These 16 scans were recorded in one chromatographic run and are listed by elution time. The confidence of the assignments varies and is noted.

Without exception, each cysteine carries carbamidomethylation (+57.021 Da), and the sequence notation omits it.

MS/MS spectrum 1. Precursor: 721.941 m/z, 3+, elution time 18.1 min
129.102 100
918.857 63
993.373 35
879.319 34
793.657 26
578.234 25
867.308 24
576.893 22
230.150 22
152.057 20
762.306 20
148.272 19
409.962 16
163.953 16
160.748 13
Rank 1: TKS(+79.97)DESGEEKNGDEDCQR, probability 0.75; alternatively TKSDES(+79.97)GEEKNGDEDCQR, probability 0.10
The peaks do not settle the modification site.
Species: Homo sapiens
Neutral mass: 2162.801 Da
Peak annotations, taking the likeliest candidate: y16-H3PO4 2+ at 918.857; y8 at 993.373; y7 at 879.319; y4 at 578.234; b2 at 230.150; y13 2+ at 762.306

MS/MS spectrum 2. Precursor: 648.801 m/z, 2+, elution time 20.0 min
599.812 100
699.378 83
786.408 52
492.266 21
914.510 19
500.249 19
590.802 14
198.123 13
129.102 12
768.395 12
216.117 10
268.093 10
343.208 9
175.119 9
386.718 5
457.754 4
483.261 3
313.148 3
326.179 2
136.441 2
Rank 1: SQS(+79.97)KSPTGTPAR, probability 0.85; alternatively S(+79.97)QSKSPTGTPAR, probability 0.15
The peaks do not settle the modification site.
PTMs: phosphorylation on S3
Chemical formula: C49H86N17O22P
Theoretical neutral mass: 1295.5871 Da
Species: Homo sapiens
Neutral mass: 1295.587 Da
Peak annotations, taking the likeliest candidate: prec-H3PO4 2+ at 599.812; y7 at 699.378; y8 at 786.408; y10-H3PO4 2+ at 492.266; y9 at 914.510; b5-H3PO4 at 500.249; y8-H2O at 768.395; y3 at 343.208; y1 at 175.119; y9 2+ at 457.754; y5-H2O at 483.261; y3-NH3 at 326.179

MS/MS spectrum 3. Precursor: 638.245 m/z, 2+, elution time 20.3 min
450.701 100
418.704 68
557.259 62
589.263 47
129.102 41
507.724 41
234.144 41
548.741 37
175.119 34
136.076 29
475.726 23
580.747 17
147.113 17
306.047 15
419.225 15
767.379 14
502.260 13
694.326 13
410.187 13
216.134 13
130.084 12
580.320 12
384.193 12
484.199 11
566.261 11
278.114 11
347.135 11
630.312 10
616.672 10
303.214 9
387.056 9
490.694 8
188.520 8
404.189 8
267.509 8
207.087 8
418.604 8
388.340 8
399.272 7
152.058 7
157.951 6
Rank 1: YNS(+79.97)HQM(+15.99)GQSK, probability 0.99
PTMs: phosphorylation on S3 and oxidation on M6
Chemical formula: C48H75N16O21PS
Theoretical neutral mass: 1274.4751 Da
Species: Homo sapiens
Neutral mass: 1274.475 Da
Peak annotations: y8-H3PO4 2+ at 450.701; y1-H2O at 129.102; y9-H3PO4 2+ at 507.724; y2 at 234.144; Imm-Y at 136.076; y1 at 147.113; y4 at 419.225; y7-CH4SO at 767.379; y5-CH4SO at 502.260; y6 at 694.326; y2-H2O at 216.134; y1-NH3 at 130.084; b4-H3PO4 at 484.199; y5 at 566.261; b2 at 278.114; b3-H3PO4 at 347.135

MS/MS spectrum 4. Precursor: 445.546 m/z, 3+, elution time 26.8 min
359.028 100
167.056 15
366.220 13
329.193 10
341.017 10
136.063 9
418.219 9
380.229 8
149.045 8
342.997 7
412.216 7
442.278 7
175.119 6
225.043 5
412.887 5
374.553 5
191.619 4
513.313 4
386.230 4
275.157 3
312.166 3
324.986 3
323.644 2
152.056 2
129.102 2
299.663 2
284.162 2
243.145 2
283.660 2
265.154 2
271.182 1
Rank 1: KNS(+79.97)PGNGSALGPR, probability 0.70; alternatively KNSPGNGS(+79.97)ALGPR, probability 0.20
The peaks do not settle the modification site.
Species: Homo sapiens
Neutral mass: 1333.616 Da
Peak annotations, taking the likeliest candidate: y3 at 329.193; y4 at 442.278; y1 at 175.119; prec-H3PO4 3+ at 412.887; y5 at 513.313; b3-H3PO4 at 312.166; b2 at 243.145

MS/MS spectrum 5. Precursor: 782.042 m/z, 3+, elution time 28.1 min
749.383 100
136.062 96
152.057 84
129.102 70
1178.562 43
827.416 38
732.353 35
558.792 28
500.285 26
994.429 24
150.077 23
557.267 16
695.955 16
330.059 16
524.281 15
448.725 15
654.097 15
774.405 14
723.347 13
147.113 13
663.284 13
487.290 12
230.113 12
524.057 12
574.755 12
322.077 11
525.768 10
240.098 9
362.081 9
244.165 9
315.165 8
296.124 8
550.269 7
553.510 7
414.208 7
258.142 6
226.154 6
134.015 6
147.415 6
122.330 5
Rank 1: KGEQGGPPPKAS(+79.97)PSTAGETPSGVK, probability 0.85; alternatively anything else, probability 0.15
PTMs: phosphorylation on S12
Chemical formula: C96H159N28O38P
Theoretical neutral mass: 2343.1108 Da
Species: Homo sapiens
Neutral mass: 2343.104 Da
Peak annotations: prec-H3PO4 3+ at 749.383; y1-H2O at 129.102; y9-H2O at 827.416; b12-H3PO4 2+ at 558.792; b6 at 557.267; b11 2+ at 524.281; y8 at 774.405; y1 at 147.113; y5 at 487.290; internal-TAG at 230.113; b3 at 315.165; y9-H2O 2+ at 414.208

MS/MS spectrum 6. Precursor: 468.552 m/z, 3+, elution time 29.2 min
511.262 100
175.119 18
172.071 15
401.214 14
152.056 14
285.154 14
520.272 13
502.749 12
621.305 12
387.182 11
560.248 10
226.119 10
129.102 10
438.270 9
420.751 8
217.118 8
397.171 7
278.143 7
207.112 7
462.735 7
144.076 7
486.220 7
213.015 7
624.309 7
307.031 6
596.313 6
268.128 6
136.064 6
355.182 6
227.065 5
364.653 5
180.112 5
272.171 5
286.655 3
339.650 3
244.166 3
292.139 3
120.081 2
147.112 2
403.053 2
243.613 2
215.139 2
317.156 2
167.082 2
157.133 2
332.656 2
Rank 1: NGLPGSRPGS(+79.97)PER, probability 0.95
PTMs: phosphorylation on S10
Chemical formula: C54H91N20O22P
Theoretical neutral mass: 1402.6354 Da
Species: Homo sapiens
Neutral mass: 1402.634 Da
Peak annotations: y10-H3PO4 2+ at 511.262; y1 at 175.119; b2 at 172.071; y3 at 401.214; b3 at 285.154; y10 2+ at 560.248; y9-H3PO4 2+ at 462.735; a2 at 144.076; y6-H3PO4 at 624.309; y12-H3PO4 2+ at 596.313; b3-NH3 at 268.128

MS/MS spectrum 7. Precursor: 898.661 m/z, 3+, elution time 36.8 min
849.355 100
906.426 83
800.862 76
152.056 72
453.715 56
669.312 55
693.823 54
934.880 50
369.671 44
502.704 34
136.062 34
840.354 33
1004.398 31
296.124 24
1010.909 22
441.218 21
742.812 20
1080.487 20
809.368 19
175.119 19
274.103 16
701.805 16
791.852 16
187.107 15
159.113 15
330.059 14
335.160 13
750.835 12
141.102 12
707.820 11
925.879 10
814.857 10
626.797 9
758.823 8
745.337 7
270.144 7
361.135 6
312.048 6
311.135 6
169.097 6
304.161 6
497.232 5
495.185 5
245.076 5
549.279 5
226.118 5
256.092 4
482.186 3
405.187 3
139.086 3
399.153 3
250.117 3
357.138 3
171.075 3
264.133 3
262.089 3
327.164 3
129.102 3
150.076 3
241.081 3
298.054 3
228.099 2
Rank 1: VSTGDTS(+79.97)PCGTEEDSSPAS(+79.97)PMHER, probability 0.75; alternatively VSTGDT(+79.97)SPCGTEEDSSPAS(+79.97)PMHER, probability 0.10; alternatively anything else, probability 0.15
The peaks do not settle the modification site.
Species: Homo sapiens
Neutral mass: 2692.961 Da
Peak annotations, taking the likeliest candidate: y8-H3PO4 at 906.426; y8-H3PO4 2+ at 453.715; y5 at 669.312; y17-H3PO4 2+ at 934.880; y6-H3PO4 2+ at 369.671; y8 2+ at 502.704; y8 at 1004.398; y3 at 441.218; y10-H3PO4 at 1080.487; y7-H3PO4 at 809.368; y1 at 175.119; internal-TGD at 274.103; b2 at 187.107; a2 at 159.113; y5 2+ at 335.160; b3-H2O at 270.144; internal-STGD at 361.135; b2-H2O at 169.097; y2 at 304.161; y9-H3PO4 2+ at 497.232; internal-ED at 245.076; internal-TGD-H2O at 256.092; y7-H3PO4 2+ at 405.187; b4-H2O at 327.164

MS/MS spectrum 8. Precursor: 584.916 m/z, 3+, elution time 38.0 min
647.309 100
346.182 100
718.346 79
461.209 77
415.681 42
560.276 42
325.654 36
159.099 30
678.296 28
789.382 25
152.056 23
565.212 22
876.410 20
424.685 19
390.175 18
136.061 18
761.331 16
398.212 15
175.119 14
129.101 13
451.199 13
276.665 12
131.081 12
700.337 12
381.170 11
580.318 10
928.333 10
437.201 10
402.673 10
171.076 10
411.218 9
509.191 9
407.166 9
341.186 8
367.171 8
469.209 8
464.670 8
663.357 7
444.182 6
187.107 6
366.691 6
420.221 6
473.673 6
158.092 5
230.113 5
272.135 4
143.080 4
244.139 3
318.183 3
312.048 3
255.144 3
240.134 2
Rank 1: SRT(+79.97)AS(+79.97)LTSAASVDGNR, probability 0.70; alternatively S(+79.97)RTAS(+79.97)LTSAASVDGNR, probability 0.25
The peaks do not settle the modification site.
Species: Homo sapiens
Neutral mass: 1751.726 Da
Peak annotations, taking the likeliest candidate: y6 at 647.309; y3 at 346.182; y7 at 718.346; y4 at 461.209; y5 at 560.276; b6-H3PO4 at 678.296; y8 at 789.382; b5-H3PO4 at 565.212; y9 at 876.410; b7-H3PO4 2+ at 390.175; b4-H3PO4 at 398.212; y1 at 175.119; y7-H2O at 700.337; b9-H2O 2+ at 509.191; b9-H3PO4 2+ at 469.209; y4-NH3 at 444.182; internal-SV at 187.107; b8-H2O 2+ at 473.673; y1-NH3 at 158.092; internal-SAA at 230.113; y2-NH3 at 272.135; internal-AA at 143.080; b2 at 244.139

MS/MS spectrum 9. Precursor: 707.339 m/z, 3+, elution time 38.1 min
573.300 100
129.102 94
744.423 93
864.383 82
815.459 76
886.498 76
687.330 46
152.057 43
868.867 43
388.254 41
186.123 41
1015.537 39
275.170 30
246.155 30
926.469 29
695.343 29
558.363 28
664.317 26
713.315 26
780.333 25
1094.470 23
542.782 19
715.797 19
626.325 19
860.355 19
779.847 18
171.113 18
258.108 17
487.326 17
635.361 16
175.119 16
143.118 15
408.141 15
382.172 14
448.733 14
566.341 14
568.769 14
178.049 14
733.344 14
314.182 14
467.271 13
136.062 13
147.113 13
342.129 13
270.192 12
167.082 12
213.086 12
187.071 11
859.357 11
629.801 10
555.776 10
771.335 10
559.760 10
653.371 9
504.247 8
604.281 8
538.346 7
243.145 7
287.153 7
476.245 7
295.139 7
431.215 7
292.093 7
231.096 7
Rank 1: AGGKPSQS(+79.97)PSQEAAGEAVLGAK, probability 0.90; alternatively AGGKPSQSPS(+79.97)QEAAGEAVLGAK, probability 0.05
The peaks do not settle the modification site.
PTMs: phosphorylation on S8
Chemical formula: C85H143N26O35P
Theoretical neutral mass: 2118.9947 Da
Species: Homo sapiens
Neutral mass: 2118.995 Da
Peak annotations, taking the likeliest candidate: y1-H2O at 129.102; y8 at 744.423; y9 at 815.459; y10 at 886.498; y4 at 388.254; y11 at 1015.537; y3 at 275.170; b8-H3PO4 at 695.343; y6 at 558.363; b7 at 626.325; internal-AGE at 258.108; y5 at 487.326; b12-H3PO4 2+ at 568.769; b4 at 314.182; y1 at 147.113; b11-H3PO4 2+ at 504.247; b13-H3PO4 2+ at 604.281; internal-GGK at 243.145

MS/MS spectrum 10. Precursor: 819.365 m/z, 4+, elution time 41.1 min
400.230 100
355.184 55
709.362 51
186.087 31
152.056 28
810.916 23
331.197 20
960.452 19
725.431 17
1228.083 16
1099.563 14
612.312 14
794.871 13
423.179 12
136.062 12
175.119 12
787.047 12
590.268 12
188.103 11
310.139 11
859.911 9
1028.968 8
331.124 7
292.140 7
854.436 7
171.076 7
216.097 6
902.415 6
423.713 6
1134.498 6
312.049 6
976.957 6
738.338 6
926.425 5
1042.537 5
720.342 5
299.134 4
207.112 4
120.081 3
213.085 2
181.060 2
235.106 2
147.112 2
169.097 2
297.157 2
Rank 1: (+42.01)-AGQPGHMPHGGSSNNLCHT(+79.97)LGPVHPPDPQR, probability 0.60; alternatively (+42.01)-AGQPGHMPHGGS(+79.97)SNNLCHTLGPVHPPDPQR, probability 0.15; alternatively (+42.01)-AGQPGHMPHGGSS(+79.97)NNLCHTLGPVHPPDPQR, probability 0.15
The peaks do not settle the modification site.
Species: Homo sapiens
Neutral mass: 3273.431 Da
Peak annotations, taking the likeliest candidate: y3 at 400.230; y6 2+ at 355.184; y6 at 709.362; internal-GQ at 186.087; y10 at 1099.563; y5 at 612.312; prec-H3PO4 4+ at 794.871; internal-PGHM at 423.179; y1 at 175.119; b6 at 590.268; internal-PPD at 310.139; internal-PGH at 292.140; b2 at 171.076; y15 2+ at 902.415; y7 2+ at 423.713; y9 at 1042.537; b3 at 299.134; internal-PD at 213.085

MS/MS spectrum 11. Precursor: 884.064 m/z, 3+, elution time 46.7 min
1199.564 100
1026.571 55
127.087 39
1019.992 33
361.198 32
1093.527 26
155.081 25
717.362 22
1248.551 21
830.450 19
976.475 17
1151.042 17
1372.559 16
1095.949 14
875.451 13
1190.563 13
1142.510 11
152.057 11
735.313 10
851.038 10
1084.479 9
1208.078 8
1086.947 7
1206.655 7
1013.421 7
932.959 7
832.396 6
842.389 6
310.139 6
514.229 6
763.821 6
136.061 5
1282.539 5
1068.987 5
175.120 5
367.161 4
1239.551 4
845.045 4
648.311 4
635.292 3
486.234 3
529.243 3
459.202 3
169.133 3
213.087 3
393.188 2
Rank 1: GPPDFSSDEEREPT(+79.97)PVLGSGAAAAGR, probability 0.90
PTMs: phosphorylation on T14
Chemical formula: C108H169N32O44P
Theoretical neutral mass: 2649.1708 Da
Species: Homo sapiens
Neutral mass: 2649.170 Da
Peak annotations: y24-H3PO4 2+ at 1199.564; y12 at 1026.571; a2 at 127.087; y21-H3PO4 2+ at 1019.992; y22-H3PO4 2+ at 1093.527; b2 at 155.081; y9 at 717.362; y24 2+ at 1248.551; y10 at 830.450; y20-H3PO4 2+ at 976.475; y23-H3PO4 2+ at 1151.042; y18-H3PO4 2+ at 875.451; y13-NH3 at 1190.563; y22 2+ at 1142.510; y14-H3PO4 at 1206.655; y19-H3PO4 2+ at 932.959; internal-PPD at 310.139; b5 at 514.229; b14-H3PO4 2+ at 763.821; y21 2+ at 1068.987; y1 at 175.120; b4 at 367.161; y24-H2O 2+ at 1239.551; a5 at 486.234; internal-PD at 213.087

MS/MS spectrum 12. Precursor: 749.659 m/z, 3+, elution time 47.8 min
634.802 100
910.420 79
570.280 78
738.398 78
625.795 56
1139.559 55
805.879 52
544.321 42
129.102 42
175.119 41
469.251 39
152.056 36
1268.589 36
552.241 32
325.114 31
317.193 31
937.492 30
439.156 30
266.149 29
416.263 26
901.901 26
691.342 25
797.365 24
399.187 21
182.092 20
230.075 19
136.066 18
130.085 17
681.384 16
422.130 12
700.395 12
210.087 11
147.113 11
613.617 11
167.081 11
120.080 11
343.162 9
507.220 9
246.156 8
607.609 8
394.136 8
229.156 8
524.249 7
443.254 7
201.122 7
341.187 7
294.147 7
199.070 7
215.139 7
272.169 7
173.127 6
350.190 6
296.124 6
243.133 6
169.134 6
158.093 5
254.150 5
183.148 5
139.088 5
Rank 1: (-17.03)-QSLSS(+79.97)ADNLESDAQGHQVAAR, probability 0.70; alternatively (-17.03)-QSLS(+79.97)SADNLESDAQGHQVAAR, probability 0.25; alternatively (-17.03)-QS(+79.97)LSSADNLESDAQGHQVAAR, probability 0.05
The peaks do not settle the modification site.
Species: Homo sapiens
Neutral mass: 2245.955 Da
Peak annotations, taking the likeliest candidate: y12 2+ at 634.802; y11 2+ at 570.280; y7 at 738.398; y12-H2O 2+ at 625.795; y11 at 1139.559; y15 2+ at 805.879; y5 at 544.321; y1 at 175.119; y9 2+ at 469.251; y12 at 1268.589; y3 at 317.193; y9 at 937.492; internal-LSS(+79.97)A at 439.156; y4 at 416.263; y13 2+ at 691.342; y15-NH3 2+ at 797.365; b4 at 399.187; internal-DN at 230.075; y6 at 681.384; internal-DNL at 343.162; y2 at 246.156; internal-SL at 201.122; b3-H2O at 294.147; b2 at 199.070; internal-LE-CO at 215.139; internal-SL-CO at 173.127; internal-LE at 243.133; y1-NH3 at 158.093

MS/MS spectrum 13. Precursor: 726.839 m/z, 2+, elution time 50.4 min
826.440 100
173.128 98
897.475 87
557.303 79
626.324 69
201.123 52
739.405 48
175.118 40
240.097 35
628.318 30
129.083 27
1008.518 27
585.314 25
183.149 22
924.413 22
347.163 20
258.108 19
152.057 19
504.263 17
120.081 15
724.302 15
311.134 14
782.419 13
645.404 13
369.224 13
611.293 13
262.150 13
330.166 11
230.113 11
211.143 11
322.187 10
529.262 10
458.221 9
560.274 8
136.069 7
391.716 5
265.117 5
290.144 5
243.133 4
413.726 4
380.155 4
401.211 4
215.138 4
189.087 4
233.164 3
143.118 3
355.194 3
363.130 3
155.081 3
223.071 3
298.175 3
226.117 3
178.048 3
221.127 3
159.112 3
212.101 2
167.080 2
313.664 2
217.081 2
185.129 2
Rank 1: SLEQASLS(+79.97)PLGDR, probability 0.99
PTMs: phosphorylation on S8
Chemical formula: C57H98N17O25P
Theoretical neutral mass: 1451.6657 Da
Neutral mass: 1451.663 Da
Peak annotations: y8-H3PO4 at 826.440; a2 at 173.128; y9-H3PO4 at 897.475; y5 at 557.303; y6-H3PO4 at 626.324; b2 at 201.123; y7-H3PO4 at 739.405; y1 at 175.118; internal-EQ-H2O at 240.097; b10-H3PO4 at 1008.518; internal-PL-CO at 183.149; y8 at 924.413; y3 at 347.163; internal-EQ at 258.108; y6 at 724.302; b3 at 330.166; internal-EQ-CO at 230.113; internal-PL at 211.143; b5 at 529.262; b4 at 458.221; y2 at 290.144; internal-LE at 243.133; y8-H3PO4 2+ at 413.726; internal-LE-CO at 215.138; y6-H3PO4 2+ at 313.664

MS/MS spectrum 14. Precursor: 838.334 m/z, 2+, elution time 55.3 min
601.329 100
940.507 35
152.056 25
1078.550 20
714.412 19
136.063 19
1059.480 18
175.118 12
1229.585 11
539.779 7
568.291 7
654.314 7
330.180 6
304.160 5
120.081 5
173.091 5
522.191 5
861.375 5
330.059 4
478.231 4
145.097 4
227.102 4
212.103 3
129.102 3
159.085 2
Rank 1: ATGDGS(+79.97)S(+79.97)PELPSLER, probability 0.85; alternatively anything else, probability 0.15
PTMs: phosphorylation on S6 and phosphorylation on S7
Chemical formula: C62H104N18O32P2
Theoretical neutral mass: 1674.6539 Da
Species: Homo sapiens
Neutral mass: 1674.653 Da
Peak annotations: y5 at 601.329; y8 at 940.507; y6 at 714.412; y1 at 175.118; y2 at 304.160; b2 at 173.091; a2 at 145.097; internal-PE at 227.102; b3-H2O at 212.103

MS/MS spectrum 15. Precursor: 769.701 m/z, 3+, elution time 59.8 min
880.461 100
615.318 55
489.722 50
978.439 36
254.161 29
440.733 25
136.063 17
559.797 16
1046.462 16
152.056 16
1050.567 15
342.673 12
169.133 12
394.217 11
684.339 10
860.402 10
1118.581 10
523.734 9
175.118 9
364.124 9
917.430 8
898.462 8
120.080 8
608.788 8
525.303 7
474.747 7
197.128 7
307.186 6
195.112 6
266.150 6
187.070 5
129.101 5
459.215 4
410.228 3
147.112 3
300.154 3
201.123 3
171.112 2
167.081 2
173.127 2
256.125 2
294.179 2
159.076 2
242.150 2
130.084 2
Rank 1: RPAS(+79.97)PSALGELGLPVS(+79.97)PGSAQR, probability 0.85; alternatively RPASPS(+79.97)ALGELGLPVS(+79.97)PGSAQR, probability 0.10
The peaks do not settle the modification site.
PTMs: phosphorylation on S4 and phosphorylation on S16
Chemical formula: C92H157N29O36P2
Theoretical neutral mass: 2306.0821 Da
Species: Homo sapiens
Neutral mass: 2306.081 Da
Peak annotations, taking the likeliest candidate: y9-H3PO4 at 880.461; y6 at 615.318; y9 2+ at 489.722; y9 at 978.439; b2 at 254.161; y9-H3PO4 2+ at 440.733; b12-H3PO4 2+ at 559.797; b10 at 1046.462; y11-H3PO4 at 1050.567; y7-H3PO4 2+ at 342.673; internal-PV-CO at 169.133; b4-H3PO4 at 394.217; y7-H3PO4 at 684.339; b8 at 860.402; b10 2+ at 523.734; y1 at 175.118; internal-PVS(+79.97) at 364.124; b9 at 917.430; b12 2+ at 608.788; b10-H3PO4 2+ at 474.747; internal-PV at 197.128; b3-H2O at 307.186; internal-GE at 187.070; b9 2+ at 459.215; b9-H3PO4 2+ at 410.228; internal-LGE at 300.154; internal-LG at 171.112; internal-SA at 159.076; internal-ALG at 242.150

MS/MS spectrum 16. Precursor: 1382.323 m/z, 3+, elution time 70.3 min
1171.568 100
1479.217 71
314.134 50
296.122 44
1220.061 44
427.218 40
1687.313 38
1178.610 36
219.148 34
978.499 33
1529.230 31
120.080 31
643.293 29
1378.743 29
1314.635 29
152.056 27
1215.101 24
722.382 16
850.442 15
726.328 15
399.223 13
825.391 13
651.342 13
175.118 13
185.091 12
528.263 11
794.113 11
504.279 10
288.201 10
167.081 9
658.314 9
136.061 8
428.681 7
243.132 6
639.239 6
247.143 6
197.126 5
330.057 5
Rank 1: VFPSEITDTVAASTAQSPGMNLSHS(+79.97)ASSLSLQQAFSELR, probability 0.30; alternatively VFPSEITDTVAASTAQSPGMNLSHSAS(+79.97)SLSLQQAFSELR, probability 0.30; alternatively VFPSEITDTVAASTAQSPGMNLS(+79.97)HSASSLSLQQAFSELR, probability 0.20; alternatively anything else, probability 0.20
The peaks do not settle the modification site.
Neutral mass: 4143.947 Da
Peak annotations, taking the likeliest candidate: y22-H3PO4 2+ at 1171.568; internal-PSE at 314.134; internal-PSE-H2O at 296.122; internal-PSEI at 427.218; y10 at 1178.610; a2 at 219.148; y8 at 978.499; y30-H3PO4 2+ at 1529.230; Imm-F at 120.080; internal-PSEITD at 643.293; y12 at 1378.743; y25-H3PO4 2+ at 1314.635; y23-H3PO4 2+ at 1215.101; y6 at 722.382; y7 at 850.442; y5 at 651.342; y1 at 175.118; internal-PS at 185.091; internal-PSEIT at 528.263; y4 at 504.279; y2 at 288.201; internal-PS-H2O at 167.081; internal-EI at 243.132; b2 at 247.143

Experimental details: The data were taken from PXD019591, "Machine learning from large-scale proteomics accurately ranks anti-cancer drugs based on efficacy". The biological material was derived from Homo sapiens. Urea lysis, trypsin digestion, Oasis HLB desalting, TiO2 phosphopeptide enrichment; LC-MS/MS on Dionex UltiMate 3000 with Q Exactive Plus, 60 min gradient, data-dependent HCD acquisition. Experimental condition: material: cancer cell line. Protein cleavage by trypsin. The instrument used was Q Exactive Plus.